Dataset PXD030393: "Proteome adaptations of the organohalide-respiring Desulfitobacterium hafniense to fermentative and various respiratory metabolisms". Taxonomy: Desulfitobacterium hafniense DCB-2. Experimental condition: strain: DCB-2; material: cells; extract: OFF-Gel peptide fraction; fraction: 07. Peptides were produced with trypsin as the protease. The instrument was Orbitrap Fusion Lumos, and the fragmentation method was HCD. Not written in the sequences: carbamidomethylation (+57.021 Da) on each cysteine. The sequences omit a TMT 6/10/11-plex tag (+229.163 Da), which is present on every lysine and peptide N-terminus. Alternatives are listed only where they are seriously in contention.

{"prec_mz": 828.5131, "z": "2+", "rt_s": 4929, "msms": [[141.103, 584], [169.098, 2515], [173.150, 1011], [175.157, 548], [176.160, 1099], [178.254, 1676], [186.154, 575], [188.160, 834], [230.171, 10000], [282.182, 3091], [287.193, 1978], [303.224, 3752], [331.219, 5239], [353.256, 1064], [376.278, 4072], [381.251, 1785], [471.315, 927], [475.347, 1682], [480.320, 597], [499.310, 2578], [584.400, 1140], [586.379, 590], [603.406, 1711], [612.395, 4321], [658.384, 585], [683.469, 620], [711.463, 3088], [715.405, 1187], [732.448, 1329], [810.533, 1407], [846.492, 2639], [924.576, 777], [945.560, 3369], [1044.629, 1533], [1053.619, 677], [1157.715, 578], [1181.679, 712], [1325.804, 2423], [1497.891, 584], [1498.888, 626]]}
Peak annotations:
| m/z | ion |
|---|---|
| 376.28 | y1+ |
| 475.35 | y2+ |
| 603.41 | y3+ |
| 732.45 | y4+ |
| 846.49 | y5+ |
| 945.56 | y6+ |
| 1044.63 | y7+ |
| 1157.72 | y8+ |
| 1325.80 | y10+ |
| 331.22 | b1+ |
| 499.31 | b3+ |
| 612.40 | b4+ |
| 711.46 | b5+ |
| 810.53 | b6+ |
| 924.58 | b7+ |
| 1053.62 | b8+ |
| 1181.68 | b9+ |
| 586.38 | y3-NH3+ |
| 303.22 | a1+ |
| 471.32 | a3+ |
| 584.40 | a4+ |
| 683.47 | a5+ |
| 141.10 | int PA-CO |
| 169.10 | int PA |
| 282.18 | int PAL |
| 381.25 | int PALV |
| 480.32 | int PALVV |
| 230.17 | tag ion |
Top candidate: TPALVVNEQVK
How sure: firm
Chemical formula: C69[13C]8H132N16[15N]2O21; Error: +5.6 ppm; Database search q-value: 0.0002; From protein: Redox-active disulfide protein 2 (Dhaf_1221, B8G163); Residues: 50-60; Taxon: Desulfitobacterium hafniense; Residues whose order the peaks leave open: P2-A3